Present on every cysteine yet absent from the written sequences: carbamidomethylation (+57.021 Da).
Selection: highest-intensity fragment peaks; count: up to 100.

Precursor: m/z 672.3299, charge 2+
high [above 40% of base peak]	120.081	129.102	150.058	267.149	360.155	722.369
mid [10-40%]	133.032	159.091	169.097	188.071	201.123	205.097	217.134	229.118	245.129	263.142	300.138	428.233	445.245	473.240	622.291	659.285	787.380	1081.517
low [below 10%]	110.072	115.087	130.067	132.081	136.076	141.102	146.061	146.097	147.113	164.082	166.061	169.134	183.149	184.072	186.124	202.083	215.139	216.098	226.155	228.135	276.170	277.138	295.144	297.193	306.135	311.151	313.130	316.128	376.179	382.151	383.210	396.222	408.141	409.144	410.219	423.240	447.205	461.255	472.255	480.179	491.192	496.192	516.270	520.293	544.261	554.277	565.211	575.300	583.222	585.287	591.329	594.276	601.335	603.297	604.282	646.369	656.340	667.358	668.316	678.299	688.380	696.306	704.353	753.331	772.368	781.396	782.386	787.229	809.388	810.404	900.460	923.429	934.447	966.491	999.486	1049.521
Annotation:
y3-H2O: 360.16
Imm-F: 120.08
b6: 722.37
y1: 150.06
a2: 267.15
internal-KPAM: 428.23
internal-PAM: 300.14
internal-PAMPFD: 659.29
y2: 263.14
internal-PF-CO: 217.13
internal-PA: 169.10
internal-DL-CO: 201.12
b9: 1081.52
internal-PF: 245.13
y5: 622.29
internal-PFDL: 473.24
internal-DL: 229.12
b2: 295.14
internal-FK: 276.17
internal-PA-CO: 141.10
y5-H2O: 604.28
b5: 591.33
y9: 1049.52
internal-PAMPF: 544.26
internal-KPA: 297.19
internal-AMPF: 447.21
b7++: 410.22
b6-H2O: 704.35
b4: 520.29
internal-KP: 226.16
y6: 753.33
b3: 423.24
b8: 966.49
Proposed sequence: FFKPAMPFDLM
Assignment confidence: 99%
Mods: none | Chemical formula: C66H94N12O14S2 | Calculated mass: 1342.6454 Da | Precursor error: -0.1 ppm | Matched intensity: 63% | Precursor neutral mass: 1342.645 Da | Order not fixed by the main ion series: none

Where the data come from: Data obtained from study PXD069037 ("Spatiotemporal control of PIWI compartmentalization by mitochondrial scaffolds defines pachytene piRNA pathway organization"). The sample was taken from Mus musculus. Testis lysates immunoprecipitated with anti-ASZ1 or rabbit IgG on Protein A agarose; SDS elution, SP3 trypsin digestion; C18 PepMap 35-min gradient; Q Exactive HF-X, top-10 HCD DDA. Recorded for this sample: material: testis; genotype: wild type; time: adult; extract: immunoprecipitate. The proteins were cleaved with trypsin. Processing: isotope clusters collapsed and converted to charge 1; other peaks left as measured.